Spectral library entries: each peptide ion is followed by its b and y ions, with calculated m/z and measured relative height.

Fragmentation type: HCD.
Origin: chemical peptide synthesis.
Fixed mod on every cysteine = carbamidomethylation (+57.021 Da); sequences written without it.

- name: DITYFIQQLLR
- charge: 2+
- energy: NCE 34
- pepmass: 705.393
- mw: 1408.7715
175.12=61 "y1"
229.12=44 "b2"
288.20=15 "y2"
330.17=29 "b3"
401.29=9 "y3"
529.35=14 "y4"
657.40=49 "y5"
770.49=64 "y6"
917.56=100 "y7"
1080.62=58 "y8"
1181.67=47 "y9"

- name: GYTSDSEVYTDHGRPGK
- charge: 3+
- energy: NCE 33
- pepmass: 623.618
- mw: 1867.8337
147.11=35 "y1"
204.13=9 "y2"
221.09=49 "b2"
301.19=36 "y3"
322.14=21 "b3"
326.19=19 "y6++"
383.70=6 "y7++"
434.23=10 "y8++"
514.31=53 "y5"
515.76=26 "y9++"
565.29=21 "y10++"
629.81=11 "y11++"
651.37=93 "y6"
673.33=56 "y12++"
730.84=67 "y13++"
766.40=31 "y7"
774.36=67 "y14++"
824.88=62 "y15++"
867.44=62 "y8"
1030.51=100 "y9"
1129.57=35 "y10"
1460.68=6 "y13"

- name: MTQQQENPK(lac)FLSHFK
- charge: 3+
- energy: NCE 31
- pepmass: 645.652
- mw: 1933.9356
147.11=30 "y1"
233.10=25 "b2"
294.18=24 "y2"
316.18=5 "y5++"
361.15=8 "b3"
389.72=3 "y6++"
431.24=15 "y3"
489.21=7 "b4"
489.77=1 "y7++"
518.27=35 "y4"
538.30=100 "y8++"
595.32=7 "y9++"
617.27=9 "b5"
631.36=41 "y5"
659.84=1 "y10++"
709.34=1 "b11++"
723.87=2 "y11++"
746.31=8 "b6"
778.42=69 "y6"
787.90=4 "y12++"
851.93=1 "y13++"
860.36=6 "b7"
902.45=4 "y14++"
978.54=9 "y7"
1075.59=43 "y8"
1157.53=1 "b9"
1189.64=12 "y9"
1304.59=1 "b10"
1318.68=4 "y10"
1417.68=1 "b11"
1446.74=2 "y11"

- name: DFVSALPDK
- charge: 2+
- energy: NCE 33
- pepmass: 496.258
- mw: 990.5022
147.11=15 "y1"
262.14=12 "y2"
263.10=45 "b2"
272.16=3 "y5++"
359.19=100 "y3"
362.17=2 "b3"
449.20=1 "b4"
472.28=13 "y4"
543.31=7 "y5"
630.35=48 "y6"
729.41=27 "y7"

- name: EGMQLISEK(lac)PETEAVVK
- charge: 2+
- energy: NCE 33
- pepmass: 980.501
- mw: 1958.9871
147.11=16 "y1"
187.07=13 "b2"
246.18=8 "y2"
318.11=9 "b3"
416.29=14 "y4"
446.17=27 "b4"
559.25=33 "b5"
646.38=15 "y6"
872.47=88 "y8"
1072.59=31 "y9"
1201.63=23 "y10"
1288.66=100 "y11"
1401.75=36 "y12"
1514.83=21 "y13"

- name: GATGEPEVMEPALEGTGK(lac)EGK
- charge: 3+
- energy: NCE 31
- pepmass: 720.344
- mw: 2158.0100
129.07=16 "b2"
147.11=21 "y1"
204.13=18 "y2"
230.11=12 "b3"
287.14=3 "b4"
333.18=16 "y3"
416.18=8 "b5"
439.22=15 "y8++"
531.28=33 "y10++"
533.29=3 "y4"
579.80=35 "y11++"
590.31=49 "y5"
642.27=7 "b7"
691.36=36 "y6"
741.34=14 "b8"
748.38=100 "y7"
872.38=3 "b9"
872.43=3 "y16++"
877.43=28 "y8"
965.46=5 "y18++"
990.51=35 "y9"
1001.42=18 "b10"
1158.60=40 "y11"
1169.51=14 "b12"

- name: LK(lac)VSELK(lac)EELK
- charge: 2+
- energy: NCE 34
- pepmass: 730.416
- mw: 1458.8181
147.11=6 "y1"
260.20=7 "y2"
314.21=82 "b2"
389.24=7 "y3"
413.28=13 "b3"
471.78=1 "b7++"
500.31=1 "b4"
518.28=16 "y4"
629.35=5 "b5"
673.87=2 "y10++"
718.40=17 "y5"
742.43=1 "b6"
831.48=17 "y6"
960.52=11 "y7"
1047.56=86 "y8"
1071.59=1 "b8"
1146.63=100 "y9"
1200.64=1 "b9"
1346.74=6 "y10"

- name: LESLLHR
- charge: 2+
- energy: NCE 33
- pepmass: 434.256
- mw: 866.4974
175.12=51 "y1"
243.13=19 "b2"
312.18=18 "y2"
313.19=4 "y5++"
330.17=8 "b3"
425.26=28 "y3"
538.35=15 "y4"
625.38=100 "y5"
754.42=45 "y6"

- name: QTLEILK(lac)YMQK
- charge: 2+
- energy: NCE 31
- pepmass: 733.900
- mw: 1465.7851
147.11=47 "y1"
230.11=50 "b2"
275.17=28 "y2"
343.20=17 "b3"
406.21=47 "y3"
441.74=4 "y6++"
449.77=3 "b7++"
472.24=22 "b4"
569.28=81 "y4"
585.32=12 "b5"
619.35=4 "y9++"
769.39=80 "y5"
882.48=100 "y6"
898.52=3 "b7"
995.56=62 "y7"
1124.60=37 "y8"
1237.69=41 "y9"
1338.73=7 "y10"

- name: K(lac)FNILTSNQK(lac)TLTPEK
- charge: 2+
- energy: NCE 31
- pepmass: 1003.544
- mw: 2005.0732
147.11=34 "y1"
348.19=39 "b2"
373.21=100 "y3"
462.23=74 "b3"
474.26=38 "y4"
575.32=42 "b4"
587.34=15 "y5"
688.39=35 "y6"
688.40=35 "b5"
716.39=7 "y12++"
766.92=4 "b12++"
789.45=2 "b6"
888.50=8 "y7"
903.49=40 "y15++"
990.53=2 "b8"
1130.61=12 "y9"
1217.64=20 "y10"
1318.68=51 "y11"
1318.70=51 "b10"
1431.77=42 "y12"
1544.85=7 "y13"
1633.88=2 "b13"
1658.90=7 "y14"

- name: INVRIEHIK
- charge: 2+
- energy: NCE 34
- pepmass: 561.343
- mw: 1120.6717
147.11=6 "y1"
260.20=4 "y2"
327.20=100 "b3"
397.26=11 "y3"
526.30=7 "y4"
639.38=17 "y5"

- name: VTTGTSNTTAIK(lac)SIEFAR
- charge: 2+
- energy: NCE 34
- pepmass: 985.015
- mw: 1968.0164
175.12=100 "y1"
201.12=12 "b2"
246.16=8 "y2"
393.22=19 "y3"
522.27=22 "y4"
635.35=8 "y5"
722.38=29 "y6"
724.39=11 "b14++"
922.50=44 "y7"
1035.58=14 "y8"
1106.62=23 "y9"
1207.67=22 "y10"
1308.72=8 "y11"
1509.79=7 "y13"

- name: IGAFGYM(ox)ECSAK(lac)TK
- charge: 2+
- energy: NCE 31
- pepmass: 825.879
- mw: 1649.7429
147.11=14 "y1"
171.11=71 "b2"
242.15=100 "b3"
248.16=46 "y2"
389.22=3 "b4"
446.24=3 "b5"
448.28=40 "y3"
519.31=19 "y4"
606.35=29 "y5"
609.30=1 "b6"
631.77=7 "y10++"
756.34=1 "b7"
766.38=1 "y6"
769.34=2 "y13++"
885.38=1 "b8"
895.42=1 "y7"
1045.41=1 "b9"
1262.54=20 "y10"
1403.60=6 "b12"
1537.67=4 "y13"